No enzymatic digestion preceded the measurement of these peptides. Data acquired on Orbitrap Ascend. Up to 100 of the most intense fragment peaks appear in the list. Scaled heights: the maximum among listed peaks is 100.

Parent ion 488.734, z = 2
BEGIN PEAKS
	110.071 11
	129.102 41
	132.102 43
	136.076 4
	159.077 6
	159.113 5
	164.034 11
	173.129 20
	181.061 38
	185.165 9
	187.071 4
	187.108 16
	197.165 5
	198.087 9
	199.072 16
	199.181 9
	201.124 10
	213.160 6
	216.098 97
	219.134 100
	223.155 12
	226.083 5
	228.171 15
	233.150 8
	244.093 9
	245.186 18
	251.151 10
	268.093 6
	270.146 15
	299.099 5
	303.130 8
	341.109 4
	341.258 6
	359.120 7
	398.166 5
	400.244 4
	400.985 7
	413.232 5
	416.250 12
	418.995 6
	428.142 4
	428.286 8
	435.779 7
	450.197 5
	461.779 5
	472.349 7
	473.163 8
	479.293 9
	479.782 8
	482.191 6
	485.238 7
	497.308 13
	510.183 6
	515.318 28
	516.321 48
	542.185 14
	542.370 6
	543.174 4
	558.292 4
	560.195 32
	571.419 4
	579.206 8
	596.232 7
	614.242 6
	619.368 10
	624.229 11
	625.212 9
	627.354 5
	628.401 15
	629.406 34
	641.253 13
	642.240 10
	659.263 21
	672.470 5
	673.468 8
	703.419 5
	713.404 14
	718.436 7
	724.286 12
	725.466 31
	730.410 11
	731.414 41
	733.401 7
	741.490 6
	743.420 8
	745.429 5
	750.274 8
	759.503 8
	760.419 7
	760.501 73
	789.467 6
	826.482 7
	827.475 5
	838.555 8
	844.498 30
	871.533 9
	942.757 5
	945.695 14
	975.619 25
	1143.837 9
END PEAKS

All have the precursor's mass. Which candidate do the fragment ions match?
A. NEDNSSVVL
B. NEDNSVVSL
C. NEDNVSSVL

Result: B, NEDNSVVSL.

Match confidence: 0.99
Peak assignments: 132.102 is y1; 201.124 is y2-H2O; 216.098 is a2; 219.134 is y2; 226.083 is b2-H2O; 244.093 is b2; 341.109 is b3-H2O; 359.120 is b3; 473.163 is b4; 542.185 is b5-H2O; 543.174 is b5-NH3; 560.195 is b5; 641.253 is b6-H2O; 642.240 is b6-NH3; 659.263 is b6
Another precursor seems to contribute: SQSTVKVLI, 2+, precursor 487.80. Ions: 245.186 is y2; 303.130 is b3; 472.349 is y4; 571.419 is y5; 672.470 is y6; 730.410 is b7; 759.503 is y7